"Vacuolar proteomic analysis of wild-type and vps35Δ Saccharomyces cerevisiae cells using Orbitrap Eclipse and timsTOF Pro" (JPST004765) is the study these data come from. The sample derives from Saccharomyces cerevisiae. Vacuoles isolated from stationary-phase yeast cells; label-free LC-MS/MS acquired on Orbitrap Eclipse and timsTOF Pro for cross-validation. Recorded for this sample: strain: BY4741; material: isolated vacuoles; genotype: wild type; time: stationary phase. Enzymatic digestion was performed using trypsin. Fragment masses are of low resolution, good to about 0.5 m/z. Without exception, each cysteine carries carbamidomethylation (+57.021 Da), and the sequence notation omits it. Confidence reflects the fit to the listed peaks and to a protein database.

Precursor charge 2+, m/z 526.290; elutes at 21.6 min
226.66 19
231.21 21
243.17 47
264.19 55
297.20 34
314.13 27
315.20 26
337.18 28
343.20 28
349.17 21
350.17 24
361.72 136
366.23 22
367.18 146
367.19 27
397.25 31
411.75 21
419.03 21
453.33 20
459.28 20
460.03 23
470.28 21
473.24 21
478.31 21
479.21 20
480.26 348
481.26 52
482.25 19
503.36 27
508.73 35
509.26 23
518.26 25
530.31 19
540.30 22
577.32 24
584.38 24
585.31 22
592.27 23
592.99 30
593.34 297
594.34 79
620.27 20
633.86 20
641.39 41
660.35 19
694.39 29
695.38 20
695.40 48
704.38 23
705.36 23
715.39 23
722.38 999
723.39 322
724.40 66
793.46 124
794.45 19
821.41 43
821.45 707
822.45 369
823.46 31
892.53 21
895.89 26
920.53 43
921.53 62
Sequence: HNDIIEVVL
Est. probability: 99%
Monoisotopic mass: 1050.5710 Da; Explained intensity: 75%; Bond coverage: 6 of 8; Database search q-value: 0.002; Protein: Iron transport multicopper oxidase FET5 (FET5, P43561); Position in protein: 402-410; Organism: Saccharomyces cerevisiae; Observed mass: 1050.565 Da; Peptide ends: one end was not made by the enzyme; Order not shown by the fragments: H1-D3
Ion assignments: 722.38 is b6; 821.45 is b7; 822.45 is b7+i; 480.26 is b4; 723.39 is b6+i; 593.34 is b5; 367.18 is b3; 361.72 is b6²⁺; 793.46 is a7; 594.34 is b5+i; 481.26 is b4+i; 920.53 is b8; 694.39 is a6; 350.17 is b3-NH3; 704.38 is b6-H2O; 231.21 is y2; 349.17 is b3-H2O; 892.53 is a8